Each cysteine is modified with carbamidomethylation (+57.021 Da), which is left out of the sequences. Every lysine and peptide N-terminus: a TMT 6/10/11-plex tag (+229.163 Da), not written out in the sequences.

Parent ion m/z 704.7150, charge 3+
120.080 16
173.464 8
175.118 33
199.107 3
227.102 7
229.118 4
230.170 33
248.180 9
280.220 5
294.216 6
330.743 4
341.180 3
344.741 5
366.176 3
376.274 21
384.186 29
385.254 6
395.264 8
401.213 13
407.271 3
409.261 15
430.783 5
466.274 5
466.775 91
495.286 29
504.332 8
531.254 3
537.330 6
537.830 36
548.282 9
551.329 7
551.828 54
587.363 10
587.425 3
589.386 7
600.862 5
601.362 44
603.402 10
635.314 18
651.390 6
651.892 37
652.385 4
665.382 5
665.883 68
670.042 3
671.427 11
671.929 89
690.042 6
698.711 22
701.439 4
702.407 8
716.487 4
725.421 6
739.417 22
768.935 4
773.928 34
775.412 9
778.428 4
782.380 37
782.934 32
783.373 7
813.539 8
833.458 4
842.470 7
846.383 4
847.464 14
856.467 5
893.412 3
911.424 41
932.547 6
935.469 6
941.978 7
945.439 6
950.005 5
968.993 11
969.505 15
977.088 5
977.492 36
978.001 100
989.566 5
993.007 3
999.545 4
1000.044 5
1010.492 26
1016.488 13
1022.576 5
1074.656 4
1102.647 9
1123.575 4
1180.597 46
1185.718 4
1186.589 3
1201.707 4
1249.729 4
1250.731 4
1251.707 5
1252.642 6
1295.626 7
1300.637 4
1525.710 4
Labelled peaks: 466.78: b4^2 | 665.88: b8^2 | 551.83: b6^2 | 1180.60: y10 | 601.36: b7^2 | 911.42: y7 | 782.38: y6 | 773.93: b10-H2O^2 | 230.17: whole tag | 175.12: y1 | 782.93: b10^2 | 495.29: b5^2 | 384.19: y3-NH3 | 1010.49: y8 | 739.42: b9^2 | 698.71: precursor-H2O^3 | 635.31: y5 | 120.08: imm F | 409.26: b3^2 | 847.46: b11-H2O^2 | 401.21: y3 | 548.28: y4 | 1102.65: b6 | 227.10: PE internal | 1295.63: y11 | 294.22: b1^2 | 932.55: b4 | 989.57: b5 | 856.47: b11^2 | 344.74: b2^2 | 1201.71: b7 | 1525.71: y13 | 1123.58: y9 | 229.12: VE internal | 1074.66: a6 | 531.25: y4-NH3 | 587.43: b1 | 199.11: PE-CO internal | 893.41: y7-H2O
Proposed sequence: KTEDGLVEFSFPER
Conf.: 99%
Alternative assignments: none
Chemical formula: C90[13C]8H152N20[15N]2O29 | Theoretical neutral mass: 2111.1305 Da | Precursor mass error: -3.5 ppm | Explained intensity: 56% | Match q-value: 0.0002 | Measured neutral mass: 2111.123 Da | Order not shown by the fragments: P12-E13

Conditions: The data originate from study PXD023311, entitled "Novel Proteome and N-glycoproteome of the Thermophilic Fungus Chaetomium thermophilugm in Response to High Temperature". The origin of the sample is Thermochaetoides thermophila. Peptides were generated by digestion with trypsin. Spectra were recorded on Q Exactive Plus using HCD fragmentation.